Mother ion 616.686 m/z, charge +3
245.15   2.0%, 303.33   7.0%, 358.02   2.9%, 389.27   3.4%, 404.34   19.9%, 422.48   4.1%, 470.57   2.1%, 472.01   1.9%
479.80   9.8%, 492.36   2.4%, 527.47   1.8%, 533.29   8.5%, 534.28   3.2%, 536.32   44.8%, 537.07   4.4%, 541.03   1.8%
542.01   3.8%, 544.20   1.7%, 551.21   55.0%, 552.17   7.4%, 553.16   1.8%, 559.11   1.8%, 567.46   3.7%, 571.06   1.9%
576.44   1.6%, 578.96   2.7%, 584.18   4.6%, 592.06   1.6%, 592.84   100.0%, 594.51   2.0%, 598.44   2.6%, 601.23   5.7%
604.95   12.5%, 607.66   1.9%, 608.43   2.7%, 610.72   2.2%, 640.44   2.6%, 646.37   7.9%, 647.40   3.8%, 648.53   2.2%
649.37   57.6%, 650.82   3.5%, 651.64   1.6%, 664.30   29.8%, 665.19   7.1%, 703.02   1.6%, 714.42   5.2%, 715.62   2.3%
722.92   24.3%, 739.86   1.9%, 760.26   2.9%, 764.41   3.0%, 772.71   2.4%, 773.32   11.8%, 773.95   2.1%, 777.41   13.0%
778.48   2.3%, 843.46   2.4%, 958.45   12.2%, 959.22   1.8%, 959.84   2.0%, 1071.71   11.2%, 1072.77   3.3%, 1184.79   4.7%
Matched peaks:
  303.33 y2
  389.27 y6++
  404.34 y3
  479.80 b7++
  533.29 y4-H2O
  536.32 b8++
  551.21 y4
  552.17 y4 isotope
  592.84 b9++
  601.23 b4
  640.44 b10-H2O++
  646.37 y5-H2O
  649.37 b10++
  664.30 y5
  665.19 y5 isotope
  714.42 b5
  722.92 b11++
  764.41 b12-H2O++
  773.32 b12++
  777.41 y6
  778.48 y6 isotope
  843.46 b6
  958.45 b7
  1071.71 b8
  1072.77 b8 isotope
  1184.79 b9
Best match: [TMT6plex]-NSGLLEDLILFTQR (99%)
Modified residues: a TMT 6/10/11-plex tag on the N-terminus
Elemental formula: C80[13C]4H139N20[15N]O25
Monoisotopic mass: 1847.0356 Da
Intensity explained: 82%
Bonds covered: 9 of 13
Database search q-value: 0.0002
Protein: Vacuolar protein 8 (PAPYR_2405, A0ABQ8UQA5)
Species: Paratrimastix pyriformis
Neutral mass: 1847.036 Da
Order taken from the database: N1-L4, Q13-R14

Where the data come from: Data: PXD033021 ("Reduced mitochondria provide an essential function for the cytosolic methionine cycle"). This one is from Paratrimastix pyriformis. Recorded for this sample: material: cells; tmt channels: differential centrifugation subcellular fractions (LOPIT). Protein digestion was performed with trypsin. Setup: Orbitrap Fusion, CID. The fragment scans are low resolution (about ±0.5 m/z).